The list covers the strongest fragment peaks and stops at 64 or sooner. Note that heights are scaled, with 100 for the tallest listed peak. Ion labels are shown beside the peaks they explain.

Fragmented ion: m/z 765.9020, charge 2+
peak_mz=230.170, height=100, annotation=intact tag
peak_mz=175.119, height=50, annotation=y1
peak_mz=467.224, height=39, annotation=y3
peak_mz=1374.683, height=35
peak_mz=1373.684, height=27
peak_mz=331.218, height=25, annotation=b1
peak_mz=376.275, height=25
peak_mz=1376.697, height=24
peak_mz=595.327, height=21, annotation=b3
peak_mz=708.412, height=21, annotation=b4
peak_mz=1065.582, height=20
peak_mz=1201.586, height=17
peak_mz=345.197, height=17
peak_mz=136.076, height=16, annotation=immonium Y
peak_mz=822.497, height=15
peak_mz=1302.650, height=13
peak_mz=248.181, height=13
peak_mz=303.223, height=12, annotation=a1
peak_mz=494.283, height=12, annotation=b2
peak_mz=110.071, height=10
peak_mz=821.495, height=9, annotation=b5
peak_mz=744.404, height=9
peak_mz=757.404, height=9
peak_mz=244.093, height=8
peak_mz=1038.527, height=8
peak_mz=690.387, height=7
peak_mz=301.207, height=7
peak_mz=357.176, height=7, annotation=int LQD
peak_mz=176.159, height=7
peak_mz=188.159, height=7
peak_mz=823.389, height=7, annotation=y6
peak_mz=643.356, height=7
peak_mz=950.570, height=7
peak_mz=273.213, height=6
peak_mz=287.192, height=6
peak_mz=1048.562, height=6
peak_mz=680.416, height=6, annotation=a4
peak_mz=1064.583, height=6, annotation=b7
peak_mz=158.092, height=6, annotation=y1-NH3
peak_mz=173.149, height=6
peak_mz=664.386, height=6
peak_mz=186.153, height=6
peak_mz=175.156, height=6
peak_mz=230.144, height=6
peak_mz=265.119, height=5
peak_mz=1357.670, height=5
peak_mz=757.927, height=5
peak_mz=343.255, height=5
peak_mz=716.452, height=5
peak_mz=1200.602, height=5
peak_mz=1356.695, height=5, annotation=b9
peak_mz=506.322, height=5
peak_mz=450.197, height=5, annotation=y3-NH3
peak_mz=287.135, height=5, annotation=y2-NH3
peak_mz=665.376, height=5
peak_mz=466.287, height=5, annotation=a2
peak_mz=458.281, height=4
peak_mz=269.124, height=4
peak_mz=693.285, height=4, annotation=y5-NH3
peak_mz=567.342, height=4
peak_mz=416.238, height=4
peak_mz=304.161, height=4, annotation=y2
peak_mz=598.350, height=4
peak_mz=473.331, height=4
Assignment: (tmt)-TYTLLQDYER
Estimated probability: 0.99
Modifications: a TMT 6/10/11-plex tag on the N-terminus
Formula: C66[13C]4H108N15[15N]O22
Monoisotopic mass: 1529.7929 Da
Mass error: -2.2 ppm
Matched intensity: 47%
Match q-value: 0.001

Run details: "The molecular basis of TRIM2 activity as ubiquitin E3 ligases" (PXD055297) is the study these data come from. Species listed for the study: Homo sapiens and Mus musculus. Sample details: method: TMT isobaric labelling, high pH reversed-phase fractionation, nanoLC-MS/MS DDA; fraction: fraction 11. Digest: trypsin. The data were collected using HCD fragmentation.